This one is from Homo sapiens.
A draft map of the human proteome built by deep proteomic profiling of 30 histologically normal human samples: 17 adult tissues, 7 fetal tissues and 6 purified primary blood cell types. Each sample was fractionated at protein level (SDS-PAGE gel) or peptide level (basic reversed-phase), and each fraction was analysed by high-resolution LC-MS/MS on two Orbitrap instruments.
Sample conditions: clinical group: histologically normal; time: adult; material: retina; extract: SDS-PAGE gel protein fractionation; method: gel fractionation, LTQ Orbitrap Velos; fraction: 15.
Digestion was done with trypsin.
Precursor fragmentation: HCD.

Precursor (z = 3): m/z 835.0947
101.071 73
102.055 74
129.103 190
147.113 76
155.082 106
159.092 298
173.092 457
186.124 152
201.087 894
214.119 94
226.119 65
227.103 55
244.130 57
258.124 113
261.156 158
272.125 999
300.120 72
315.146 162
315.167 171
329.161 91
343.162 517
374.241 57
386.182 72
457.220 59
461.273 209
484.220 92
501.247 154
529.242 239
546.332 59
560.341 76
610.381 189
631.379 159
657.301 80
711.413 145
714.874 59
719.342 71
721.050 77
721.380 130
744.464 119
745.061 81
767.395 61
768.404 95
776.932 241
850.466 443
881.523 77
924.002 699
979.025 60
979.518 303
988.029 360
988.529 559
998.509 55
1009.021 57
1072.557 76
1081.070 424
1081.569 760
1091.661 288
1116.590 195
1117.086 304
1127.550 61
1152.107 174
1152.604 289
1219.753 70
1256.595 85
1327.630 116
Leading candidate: AEAAWQFFMSDKPLHLAVSLNK - 99%
Mods: none
Molecular formula: C116H175N29O31S
Bond coverage: 18 of 21
From protein: S-arrestin (SAG, P10523)
Protein positions: 194-215
Species: Homo sapiens
Measured neutral mass: 2502.262 Da
Stretches of unproven order: A1-E2, S10-D11, P13-L14
What each peak is:
101.071 73 imm(Q)
102.055 74 imm(E)
129.103 190 y1-H2O
147.113 76 y1
155.082 106 ?
159.092 298 imm(W)
173.092 457 a2
186.124 152 ?
201.087 894 b2
214.119 94 ?
226.119 65 ?
227.103 55 ?
244.130 57 a3
258.124 113 int AW
261.156 158 y2
272.125 999 b3
300.120 72 ?
315.146 162 int WQ
315.167 171 a4
329.161 91 int AAW
343.162 517 b4
374.241 57 y3
386.182 72 int AWQ
457.220 59 int AAWQ
461.273 209 y4
484.220 92 ?
501.247 154 a5
529.242 239 b5
546.332 59 y10^2
560.341 76 y5
610.381 189 y11^2
631.379 159 y6
657.301 80 b6
711.413 145 y13^2
714.874 59 ?
719.342 71 ?
721.050 77 ?
721.380 130 ?
744.464 119 y7
745.061 81 ?
767.395 61 ?
768.404 95 y20^3
776.932 241 y14^2
850.466 443 y15^2
881.523 77 y8
924.002 699 y16^2
979.025 60 y17-H2O^2
979.518 303 y17-NH3^2
988.029 360 y17^2
988.529 559 y17^2 13C
998.509 55 ?
1009.021 57 ?
1072.557 76 y18-NH3^2
1081.070 424 y18^2
1081.569 760 y18^2 13C
1091.661 288 y10
1116.590 195 y19^2
1117.086 304 y19^2 13C
1127.550 61 ?
1152.107 174 y20^2
1152.604 289 y20^2 13C
1219.753 70 y11
1256.595 85 ?
1327.630 116 ?